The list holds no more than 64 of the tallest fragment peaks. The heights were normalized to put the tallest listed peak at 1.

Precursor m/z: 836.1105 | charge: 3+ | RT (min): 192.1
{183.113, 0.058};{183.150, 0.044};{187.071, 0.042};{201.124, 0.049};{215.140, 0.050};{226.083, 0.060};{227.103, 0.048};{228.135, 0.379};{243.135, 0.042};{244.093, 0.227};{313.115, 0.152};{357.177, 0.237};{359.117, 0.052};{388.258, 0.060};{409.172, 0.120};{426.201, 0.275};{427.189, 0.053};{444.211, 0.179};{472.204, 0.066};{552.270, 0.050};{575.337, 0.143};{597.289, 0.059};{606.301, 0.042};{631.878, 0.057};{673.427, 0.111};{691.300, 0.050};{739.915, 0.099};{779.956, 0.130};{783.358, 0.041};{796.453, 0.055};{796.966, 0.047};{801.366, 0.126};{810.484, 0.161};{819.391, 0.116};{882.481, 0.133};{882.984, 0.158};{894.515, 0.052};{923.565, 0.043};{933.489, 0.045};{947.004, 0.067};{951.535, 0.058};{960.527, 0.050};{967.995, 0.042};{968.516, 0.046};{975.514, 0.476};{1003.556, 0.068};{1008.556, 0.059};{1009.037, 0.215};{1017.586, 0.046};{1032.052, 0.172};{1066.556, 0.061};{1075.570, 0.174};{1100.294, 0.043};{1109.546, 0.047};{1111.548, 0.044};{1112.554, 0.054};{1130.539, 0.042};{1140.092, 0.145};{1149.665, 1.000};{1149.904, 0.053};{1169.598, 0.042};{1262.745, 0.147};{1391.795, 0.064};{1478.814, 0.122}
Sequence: INESIGQ[+0.9840]GDLSELPELHALTAGLK (prob. 98%)
Formula: C109H180N28O39
Monoisotopic mass: 2505.2962 Da
Explained intensity: 72%
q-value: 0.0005
Neutral mass: 2505.310 Da
Interpreted peaks: int SI-18 = 183.11 | int GQ[+0.9840] = 187.07 | int SI = 201.12 | int LT = 215.14 | int NE-18 = 226.08 | int PE = 227.10 | b2 = 228.14 | int EL = 243.14 | int NE = 244.09 | b3 = 357.18 | y4 = 388.26 | b4-18 = 426.20 | b4 = 444.21 | y11^2+ = 575.34 | b6-17 = 597.29 | y12^2+ = 631.88 | y7 = 673.43 | y14^2+ = 739.92 | b8-17 = 783.36 | y15^2+ = 796.45 | y8 = 810.48 | y17^2+ = 882.48 | y17^2+ isotope = 882.98 | y9 = 923.57 | y18^2+ = 947.00 | y19^2+ = 975.51 | y20^2+ = 1032.05 | y21-18^2+ = 1066.56 | y21^2+ = 1075.57 | y22^2+ = 1140.09 | y11 = 1149.67 | y12 = 1262.75 | y13 = 1391.80 | y14 = 1478.81

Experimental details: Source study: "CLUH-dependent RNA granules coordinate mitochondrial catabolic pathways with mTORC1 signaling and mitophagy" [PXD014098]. The biological material was derived from Mus musculus. Recorded for this sample: material: primary hepatocytes; genotype: liver-specific Cluh knockout. Proteins were subjected to digestion with trypsin. Spectra were acquired by HCD fragmentation; the instrument was Q Exactive.